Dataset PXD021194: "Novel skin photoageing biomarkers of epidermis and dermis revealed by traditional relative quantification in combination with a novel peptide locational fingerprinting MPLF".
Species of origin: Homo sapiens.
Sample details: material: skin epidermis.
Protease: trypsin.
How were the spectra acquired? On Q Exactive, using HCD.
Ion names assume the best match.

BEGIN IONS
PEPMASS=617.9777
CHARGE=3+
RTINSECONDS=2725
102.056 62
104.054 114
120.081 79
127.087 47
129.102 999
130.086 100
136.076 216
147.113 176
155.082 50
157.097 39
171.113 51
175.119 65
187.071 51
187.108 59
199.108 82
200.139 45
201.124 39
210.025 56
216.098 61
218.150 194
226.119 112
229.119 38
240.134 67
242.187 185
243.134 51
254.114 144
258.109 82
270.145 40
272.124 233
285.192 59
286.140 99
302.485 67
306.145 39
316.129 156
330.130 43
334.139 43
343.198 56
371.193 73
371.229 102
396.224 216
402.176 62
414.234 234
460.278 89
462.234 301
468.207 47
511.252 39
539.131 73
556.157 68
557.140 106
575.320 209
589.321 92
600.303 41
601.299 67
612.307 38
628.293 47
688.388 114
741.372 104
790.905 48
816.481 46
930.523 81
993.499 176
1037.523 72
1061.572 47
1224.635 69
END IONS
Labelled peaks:
| m/z | ion |
|---|---|
| 147.113 | y1 +K |
| 218.150 | y2 +A |
| 460.278 | y4 +LE |
| 589.321 | y5 +E |
| 688.388 | y6 +V |
| 816.481 | y7 +K |
| 930.523 | y8 +N |
| 1061.572 | y9 +M |
| 1224.635 | y10 +Y |
| 741.372 | y13 2+ +DAA |
| 790.905 | y14 2+ +V |
| 157.097 | b1 +[Formyl]-K |
| 272.124 | b2 +D |
| 371.193 | b3 +V |
| 628.293 | b6 +DAA |
| 130.086 | y1-NH3 |
| 200.139 | y2-H2O |
| 201.124 | y2-NH3 |
| 254.114 | b2-H2O |
| 468.207 | b4-H2O |
| 129.102 | a1 |
| 343.198 | a3 |
| 600.303 | a6 |
| 612.307 | precursor-NH3 3+ |
| 187.071 | internal-DA |
| 229.119 | internal-VE |
| 243.134 | internal-EL |
| 258.109 | internal-DAA |
| 286.140 | internal-VDA |
| 306.145 | internal-AAY |
| 330.130 | internal-DVD |
| 102.056 | Imm-E |
| 104.054 | Imm-M |
| 136.076 | Imm-Y |
Candidates, best first:
1. [Formyl]-KDVDAAYMNKVELEAK (80%)
2. K[Formyl]DVDAAYMNKVELEAK (5%)
Positional isomers that this scan does not fully resolve.
Precursor neutral mass: 1850.911 Da